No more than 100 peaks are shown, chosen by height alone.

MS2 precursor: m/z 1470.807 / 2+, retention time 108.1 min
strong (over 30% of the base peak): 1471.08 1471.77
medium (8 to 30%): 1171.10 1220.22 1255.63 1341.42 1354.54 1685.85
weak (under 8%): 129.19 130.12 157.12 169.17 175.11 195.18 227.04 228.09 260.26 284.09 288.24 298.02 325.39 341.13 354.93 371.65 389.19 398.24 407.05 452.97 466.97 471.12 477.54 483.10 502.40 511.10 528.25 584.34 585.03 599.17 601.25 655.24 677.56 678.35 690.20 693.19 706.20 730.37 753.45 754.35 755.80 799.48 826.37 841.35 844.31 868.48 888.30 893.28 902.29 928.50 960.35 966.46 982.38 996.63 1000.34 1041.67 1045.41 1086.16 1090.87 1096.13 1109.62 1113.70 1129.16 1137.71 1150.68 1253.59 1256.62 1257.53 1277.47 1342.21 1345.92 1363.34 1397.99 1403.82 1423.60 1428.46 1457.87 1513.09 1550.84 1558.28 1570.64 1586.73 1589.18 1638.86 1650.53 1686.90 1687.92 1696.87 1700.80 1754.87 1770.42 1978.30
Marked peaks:
mz,ion
260.26,y2
389.19,y3
502.40,y4
601.25,y5
730.37,y6
1255.63,y11
1354.54,y12
1363.34,y23²⁺
799.48,b7
928.50,b8
1041.67,b9
1457.87,b12
1586.73,b13
1685.85,b14
1220.22,b21²⁺
1341.42,b23²⁺
1397.99,b24²⁺
129.19,y1-H2O
584.34,y5-NH3
841.35,y7-H2O
1256.62,y11 M+1
1686.90,b14 M+1
Proposed sequence: SKPEMLIELFRIEVPEIGEEVIEIK
Conf.: 98%
Modifications: none
Molecular formula: C134H222N30O41S
Calculated monoisotopic mass: 2939.5929 Da
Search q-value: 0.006
Order not shown by the fragments: S1-K2, P3-I7, F10-I12, P15-E19

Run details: Proteins were proteolysed with trypsin. The measurements used Orbitrap Fusion as the mass spectrometer and HCD for fragmentation. Fragment m/z values are accurate only to about 0.5.